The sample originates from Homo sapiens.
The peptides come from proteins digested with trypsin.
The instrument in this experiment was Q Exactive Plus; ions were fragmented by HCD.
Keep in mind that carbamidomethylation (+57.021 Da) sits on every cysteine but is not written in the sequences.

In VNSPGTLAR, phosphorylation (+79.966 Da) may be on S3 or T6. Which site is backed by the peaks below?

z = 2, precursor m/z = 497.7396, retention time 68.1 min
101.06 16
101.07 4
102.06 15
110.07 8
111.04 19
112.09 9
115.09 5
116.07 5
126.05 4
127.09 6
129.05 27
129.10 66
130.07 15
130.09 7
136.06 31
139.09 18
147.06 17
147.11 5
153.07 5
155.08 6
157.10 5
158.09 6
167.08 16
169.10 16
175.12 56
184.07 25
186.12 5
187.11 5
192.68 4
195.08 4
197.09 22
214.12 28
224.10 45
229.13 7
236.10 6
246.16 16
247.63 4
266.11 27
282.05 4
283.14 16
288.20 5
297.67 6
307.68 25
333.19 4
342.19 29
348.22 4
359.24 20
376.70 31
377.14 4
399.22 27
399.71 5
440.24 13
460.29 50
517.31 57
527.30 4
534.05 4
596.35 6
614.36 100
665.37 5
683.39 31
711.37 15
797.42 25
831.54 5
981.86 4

Evidence: y4+ at 460.29, y5+ at 517.31 and y6+ at 614.36. Fits S3. Does not fit T6. The modification resides on S3; written in full, VNS(+79.97)PGTLAR.

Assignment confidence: very high
Matched peaks: 614.36 -> y6+; 517.31 -> y5+; 175.12 -> y1+; 460.29 -> y4+; 683.39 -> y7-H3PO4+; 342.19 -> y7-H3PO4++; 214.12 -> b2+; 399.22 -> y8-H3PO4++; 797.42 -> y8-H3PO4+; 307.68 -> y6++; 197.09 -> b2-NH3+; 359.24 -> y3+; 283.14 -> b3-H3PO4+; 246.16 -> y2+; 112.09 -> R-NH3 immonium; 229.13 -> y2-NH3+; 155.08 -> int. PG; 127.09 -> int. PG-CO; 596.35 -> y6-H2O+; 158.09 -> y1-NH3+; 186.12 -> a2+; 282.05 -> int. NS(+79.97)